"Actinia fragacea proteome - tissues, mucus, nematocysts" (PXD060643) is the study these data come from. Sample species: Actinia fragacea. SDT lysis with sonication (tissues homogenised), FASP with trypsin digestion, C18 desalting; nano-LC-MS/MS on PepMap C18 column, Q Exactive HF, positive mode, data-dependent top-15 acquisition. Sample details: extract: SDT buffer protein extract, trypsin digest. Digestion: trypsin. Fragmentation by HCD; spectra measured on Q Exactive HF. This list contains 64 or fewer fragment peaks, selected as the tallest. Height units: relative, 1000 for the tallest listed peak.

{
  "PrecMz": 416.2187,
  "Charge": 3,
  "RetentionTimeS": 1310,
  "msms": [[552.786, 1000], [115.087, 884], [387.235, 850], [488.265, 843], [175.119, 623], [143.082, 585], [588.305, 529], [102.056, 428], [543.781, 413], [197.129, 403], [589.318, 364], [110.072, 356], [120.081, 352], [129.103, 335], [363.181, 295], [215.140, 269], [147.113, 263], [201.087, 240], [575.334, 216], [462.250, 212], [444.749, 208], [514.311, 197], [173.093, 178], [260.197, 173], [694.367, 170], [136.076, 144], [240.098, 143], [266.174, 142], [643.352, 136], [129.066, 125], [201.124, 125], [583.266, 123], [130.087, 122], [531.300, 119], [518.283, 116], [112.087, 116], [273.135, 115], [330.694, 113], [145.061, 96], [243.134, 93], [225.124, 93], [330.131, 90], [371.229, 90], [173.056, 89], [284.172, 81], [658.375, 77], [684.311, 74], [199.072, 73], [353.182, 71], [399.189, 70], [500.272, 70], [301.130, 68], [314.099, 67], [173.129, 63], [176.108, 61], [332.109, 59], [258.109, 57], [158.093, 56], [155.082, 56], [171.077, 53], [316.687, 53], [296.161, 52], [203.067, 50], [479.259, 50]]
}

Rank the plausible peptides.
  AAESDLESLRR (0.99)

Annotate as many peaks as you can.
y9^2+ = 552.786 | a2 = 115.087 | y6^2+ = 387.235 | y8^2+ = 488.265 | y1 = 175.119 | b2 = 143.082 | y10^2+ = 588.305 | Imm-E = 102.056 | y9-H2O^2+ = 543.781 | internal LE-CO = 215.140 | internal AE = 201.087 | y7^2+ = 444.749 | y4-NH3 = 514.311 | internal AE-CO = 173.093 | y4^2+ = 266.174 | y5-NH3 = 643.352 | internal SL = 201.124 | Imm-R-NH3 = 112.087 | y5^2+ = 330.694 | internal LE = 243.134 | internal LE-H2O = 225.124 | internal ESD-H2O = 314.099 | internal SL-CO = 173.129 | internal ESD = 332.109 | y1-NH3 = 158.093 | internal SD = 203.067 | y8-H2O^2+ = 479.259

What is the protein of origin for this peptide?
Major antigen-like (LOC116302483, A0A6P8IMP2, Actinia tenebrosa), residues 1022 to 1032.

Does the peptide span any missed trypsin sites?
Missed cleavage count: 1; located after R10.

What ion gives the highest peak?
The ion y9^2+ gives the peak at m/z 552.786; it corresponds to the last 9 residues (ESDLESLRR), charge 2+.